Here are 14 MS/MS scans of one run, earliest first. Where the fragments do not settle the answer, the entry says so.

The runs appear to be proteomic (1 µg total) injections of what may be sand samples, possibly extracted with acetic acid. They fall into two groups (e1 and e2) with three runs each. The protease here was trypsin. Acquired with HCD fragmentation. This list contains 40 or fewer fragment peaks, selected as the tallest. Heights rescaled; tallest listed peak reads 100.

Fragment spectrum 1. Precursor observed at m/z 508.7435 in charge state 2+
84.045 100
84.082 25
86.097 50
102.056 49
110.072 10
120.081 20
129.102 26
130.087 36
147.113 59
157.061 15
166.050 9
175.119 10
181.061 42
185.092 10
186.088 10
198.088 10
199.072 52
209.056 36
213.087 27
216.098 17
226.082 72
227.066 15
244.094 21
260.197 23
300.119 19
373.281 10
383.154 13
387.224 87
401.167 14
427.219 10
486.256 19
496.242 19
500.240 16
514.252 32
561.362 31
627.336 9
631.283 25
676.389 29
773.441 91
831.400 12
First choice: ANSLMMHGR - weak, 55%
Annotation:
86.097: imm(L/I)
110.072: imm(H)
175.119: y1
186.088: b2
500.240: y4
631.283: y5
831.400: y7

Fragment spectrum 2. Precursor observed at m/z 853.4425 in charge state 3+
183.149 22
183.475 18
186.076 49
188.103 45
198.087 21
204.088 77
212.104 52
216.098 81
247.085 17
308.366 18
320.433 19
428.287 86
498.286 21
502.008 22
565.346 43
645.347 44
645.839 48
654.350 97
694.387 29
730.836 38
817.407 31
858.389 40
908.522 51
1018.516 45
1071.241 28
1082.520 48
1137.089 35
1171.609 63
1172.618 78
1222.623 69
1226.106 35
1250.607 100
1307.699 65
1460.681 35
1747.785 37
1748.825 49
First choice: NTAGTERPPASPAPNTSTIEHPLAK at M+1 - strong, 90%
Elemental formula: C109H177N33O38
Annotation:
188.103: a2
198.087: b2-18
212.104: int(PN)
216.098: b2
428.287: y4
498.286: y9^2
565.346: y5
645.347: y12-18^2
645.839: y12-17^2
654.350: y12^2
694.387: y6
908.522: y8
1082.520: b11
1171.609: y23^2
1222.623: a13
1250.607: b13
1307.699: y12

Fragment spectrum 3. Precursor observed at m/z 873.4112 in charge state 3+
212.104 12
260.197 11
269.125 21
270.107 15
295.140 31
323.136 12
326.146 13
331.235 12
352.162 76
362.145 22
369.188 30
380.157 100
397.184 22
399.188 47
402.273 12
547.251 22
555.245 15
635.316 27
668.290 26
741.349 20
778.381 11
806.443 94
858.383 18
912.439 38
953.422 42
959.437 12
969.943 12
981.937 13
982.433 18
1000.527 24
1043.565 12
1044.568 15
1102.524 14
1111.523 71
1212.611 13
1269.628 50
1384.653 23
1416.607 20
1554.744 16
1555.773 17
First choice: GPNGAP[+15.9949]GLDGPDGLDGPDGHP[+15.9949]GYAAAIK - moderate, 70%
Annotation:
212.104: int(PN)
260.197: y2
269.125: b3
270.107: int(DGP)
326.146: b4
331.235: y3
369.188: a5
380.157: b5-17
397.184: b5
399.188: int(P[+15.9949]GLD)
402.273: y4
547.251: int(P[+15.9949]GYAAA)
555.245: int(PDGLDG)
635.316: y13^2
806.443: y8
912.439: y19^2
969.943: y20^2
1000.527: y10
1102.524: y23-18^2
1111.523: y23^2
1212.611: y12
1269.628: y13
1384.653: y14

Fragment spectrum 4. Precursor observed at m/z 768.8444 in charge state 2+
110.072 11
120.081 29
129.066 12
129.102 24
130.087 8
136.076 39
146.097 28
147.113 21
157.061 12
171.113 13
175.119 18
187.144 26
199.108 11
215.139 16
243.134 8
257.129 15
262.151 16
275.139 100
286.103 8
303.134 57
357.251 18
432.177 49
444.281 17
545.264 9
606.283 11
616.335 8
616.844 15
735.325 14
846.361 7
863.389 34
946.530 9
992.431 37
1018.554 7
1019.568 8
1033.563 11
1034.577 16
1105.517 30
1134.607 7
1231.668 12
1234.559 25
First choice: [+26.0157]-EFELEQENTESR - strong, 90%
Annotation:
120.081: imm(F)
175.119: y1
215.139: int(EL-28)
243.134: int(EL)
262.151: y2
275.139: a2
303.134: b2
432.177: b3
545.264: b4
606.283: y5
735.325: y6
846.361: y7-17
863.389: y7
992.431: y8
1105.517: y9
1234.559: y10

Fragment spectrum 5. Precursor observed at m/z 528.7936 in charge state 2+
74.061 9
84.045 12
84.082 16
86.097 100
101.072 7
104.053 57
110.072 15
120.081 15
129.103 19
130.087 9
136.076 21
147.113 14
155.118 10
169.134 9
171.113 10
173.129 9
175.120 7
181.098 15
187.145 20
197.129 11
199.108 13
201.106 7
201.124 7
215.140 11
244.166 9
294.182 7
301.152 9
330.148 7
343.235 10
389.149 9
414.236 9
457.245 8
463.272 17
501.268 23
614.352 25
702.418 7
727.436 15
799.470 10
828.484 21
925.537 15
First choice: MPTILSIN[-17.0265]GK - moderate, 70%
Annotation:
74.061: imm(T)
84.082: imm(K-17)
86.097: imm(L/I)
104.053: imm(M)
129.103: y1-18
130.087: y1-17
147.113: y1
171.113: int(PT-28)
173.129: int(LS-28)
181.098: int(PT-18)
187.145: int(TI-28)
197.129: int(TI-18)
199.108: int(PT)
201.106: a2
201.124: int(LS)
215.140: int(TI)
301.152: y3
330.148: b3
414.236: y4
463.272: y9^2
501.268: y5
614.352: y6
727.436: y7
828.484: y8
925.537: y9

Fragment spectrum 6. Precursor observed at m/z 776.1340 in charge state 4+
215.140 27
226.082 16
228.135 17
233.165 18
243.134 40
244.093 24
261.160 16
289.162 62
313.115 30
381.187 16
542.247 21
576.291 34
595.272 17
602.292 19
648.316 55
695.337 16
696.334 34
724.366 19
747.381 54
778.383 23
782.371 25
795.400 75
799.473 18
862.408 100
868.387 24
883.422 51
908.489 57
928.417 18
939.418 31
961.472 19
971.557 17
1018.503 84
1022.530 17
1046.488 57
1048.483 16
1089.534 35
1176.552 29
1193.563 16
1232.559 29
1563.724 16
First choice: IEDTTPLVVLQGNSASNQWYTSTTNTMK at M+2 - weak, 55%
Annotation:
215.140: a2
243.134: b2
542.247: b5-18
576.291: y5-18
695.337: y6
696.334: y6 iso1
782.371: y7
883.422: y8
1046.488: y9
1232.559: y10

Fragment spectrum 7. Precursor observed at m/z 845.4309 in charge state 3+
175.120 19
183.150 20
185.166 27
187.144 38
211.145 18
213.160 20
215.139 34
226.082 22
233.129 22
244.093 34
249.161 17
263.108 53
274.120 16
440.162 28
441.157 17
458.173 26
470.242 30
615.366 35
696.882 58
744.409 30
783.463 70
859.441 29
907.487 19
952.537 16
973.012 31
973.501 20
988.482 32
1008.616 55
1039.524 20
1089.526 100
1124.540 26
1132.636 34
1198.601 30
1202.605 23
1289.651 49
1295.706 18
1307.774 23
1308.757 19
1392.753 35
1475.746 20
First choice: ENMTIMMMGSVGEIPKPPTVLEK at M+2 - weak, 60%
Annotation:
226.082: b2-18
244.093: b2
458.173: b4-18
783.463: y7
1008.616: y9
1307.774: y12

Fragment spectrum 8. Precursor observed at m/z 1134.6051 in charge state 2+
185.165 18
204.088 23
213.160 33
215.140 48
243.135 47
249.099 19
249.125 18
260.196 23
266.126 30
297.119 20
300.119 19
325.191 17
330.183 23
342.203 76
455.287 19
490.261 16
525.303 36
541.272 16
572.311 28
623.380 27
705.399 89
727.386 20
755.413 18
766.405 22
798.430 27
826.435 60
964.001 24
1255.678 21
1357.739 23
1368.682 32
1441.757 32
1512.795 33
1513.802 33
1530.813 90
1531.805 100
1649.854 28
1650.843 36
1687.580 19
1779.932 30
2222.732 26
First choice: IVELYHAGEAGLDLYYSLLK at M+1 - very strong, 99%
Elemental formula: C107H163N23O31
Annotation:
185.165: a2
213.160: b2
260.196: y2
266.126: int(HAG)
342.203: b3
455.287: b4
623.380: y5
755.413: b6
1368.682: b13
1441.757: y13
1512.795: y14
1513.802: y14 iso1
1649.854: y15

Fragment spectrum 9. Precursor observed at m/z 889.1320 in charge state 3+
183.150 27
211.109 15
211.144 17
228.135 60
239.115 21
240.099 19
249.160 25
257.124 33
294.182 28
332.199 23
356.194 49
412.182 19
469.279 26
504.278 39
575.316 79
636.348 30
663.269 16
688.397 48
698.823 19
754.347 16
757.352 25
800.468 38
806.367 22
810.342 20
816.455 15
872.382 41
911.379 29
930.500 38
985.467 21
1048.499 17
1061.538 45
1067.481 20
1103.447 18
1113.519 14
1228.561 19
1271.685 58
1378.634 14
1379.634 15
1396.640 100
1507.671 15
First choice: VQQLIAFLVQQPADQIDNSFDFK at M+1 - very strong, 98%
Elemental formula: C122H186N30O37
Annotation:
211.109: b2-17
228.135: b2
257.124: int(QQ)
294.182: y2
332.199: int(IAF)
356.194: b3
412.182: int(QPAD)
469.279: b4
698.823: y12^2
754.347: y13-17^2
757.352: y6
800.468: b7
872.382: y7
985.467: y8
1113.519: y9
1228.561: y10
1378.634: y12-18
1379.634: y12-18 iso1
1396.640: y12
1507.671: y13-17

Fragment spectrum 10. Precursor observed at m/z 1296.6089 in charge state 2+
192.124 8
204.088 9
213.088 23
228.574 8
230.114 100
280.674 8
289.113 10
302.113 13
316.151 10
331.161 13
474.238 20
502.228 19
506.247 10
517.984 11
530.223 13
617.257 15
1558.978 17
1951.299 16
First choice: TQC[+57.0215]DLC[+57.0215]GVKFTRGPENYFSPSK at M+1 - weak, 60%
Annotation:
213.088: b2-17
230.114: b2

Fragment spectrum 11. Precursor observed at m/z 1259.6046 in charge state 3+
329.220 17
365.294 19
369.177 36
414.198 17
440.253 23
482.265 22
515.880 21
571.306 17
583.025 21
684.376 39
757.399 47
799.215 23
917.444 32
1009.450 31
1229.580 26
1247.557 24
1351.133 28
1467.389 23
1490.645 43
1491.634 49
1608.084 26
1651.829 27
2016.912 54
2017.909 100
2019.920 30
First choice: DLGTIAFEDIPFPTLQPSQ[+0.9840]TIDQSENC[+57.0215]PEGWIR at M+1 - very weak, 35%; alternatively DLGTIAFEDIPFPTLQPSQTIDQ[+0.9840]SENC[+57.0215]PEGWIR at M+1 - very weak, 20%
Annotation, assuming the first:
369.177: b4-18
440.253: int(PTLQ)
482.265: b5-18
571.306: b6
684.376: int(PFPTLQ)
757.399: y6
917.444: y7
1009.450: y17^2
1247.557: y10
1351.133: y23^2
1490.645: y12
2017.909: y17

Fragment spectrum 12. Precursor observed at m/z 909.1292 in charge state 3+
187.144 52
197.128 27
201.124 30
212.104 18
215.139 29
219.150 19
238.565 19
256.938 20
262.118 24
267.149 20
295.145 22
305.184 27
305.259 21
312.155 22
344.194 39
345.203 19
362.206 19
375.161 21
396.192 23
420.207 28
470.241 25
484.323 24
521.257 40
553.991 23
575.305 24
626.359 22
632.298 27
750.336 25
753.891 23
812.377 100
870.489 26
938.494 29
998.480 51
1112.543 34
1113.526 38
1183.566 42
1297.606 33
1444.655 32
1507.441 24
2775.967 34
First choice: ITFFVDTLQTLFNANSVYQTDASK at M+2 - strong, 90%
Elemental formula: C124H187N29O40
Annotation:
187.144: a2
197.128: b2-18
215.139: b2
262.118: int(FN)
267.149: int(FF-28)
295.145: int(FF)
305.184: y3
344.194: b3-18
362.206: b3
396.192: int(TFF)
420.207: y4
521.257: y5
632.298: y6-17
812.377: y7
998.480: y9
1112.543: y10
1183.566: y11
1297.606: y12
1444.655: y13

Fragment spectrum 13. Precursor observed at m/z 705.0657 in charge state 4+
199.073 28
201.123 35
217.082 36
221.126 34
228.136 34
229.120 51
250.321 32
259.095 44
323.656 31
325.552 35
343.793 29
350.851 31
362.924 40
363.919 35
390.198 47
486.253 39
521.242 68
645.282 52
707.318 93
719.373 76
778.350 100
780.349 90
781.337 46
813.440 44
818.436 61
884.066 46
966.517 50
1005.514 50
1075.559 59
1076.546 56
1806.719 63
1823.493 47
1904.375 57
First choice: LDESEAFQAFLGDVEEEEAWMNEK at M+1 - strong, 90%
Elemental formula: C123H178N28O46S
Annotation:
201.123: a2
229.120: b2
390.198: y3
521.242: y4
645.282: b6
707.318: y5
778.350: y6

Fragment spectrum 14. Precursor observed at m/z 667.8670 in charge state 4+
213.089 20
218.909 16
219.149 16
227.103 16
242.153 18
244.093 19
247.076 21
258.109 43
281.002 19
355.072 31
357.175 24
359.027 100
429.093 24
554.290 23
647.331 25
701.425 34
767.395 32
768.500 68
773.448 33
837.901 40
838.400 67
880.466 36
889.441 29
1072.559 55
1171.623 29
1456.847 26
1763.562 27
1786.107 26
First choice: VNEPDLVLFVGEALVGNEAVDQLVK at M+1 - weak, 60%
Annotation:
258.109: int(GEA)
357.175: int(DQL)
701.425: y6
767.395: b7
880.466: b8
1072.559: y10
1171.623: y11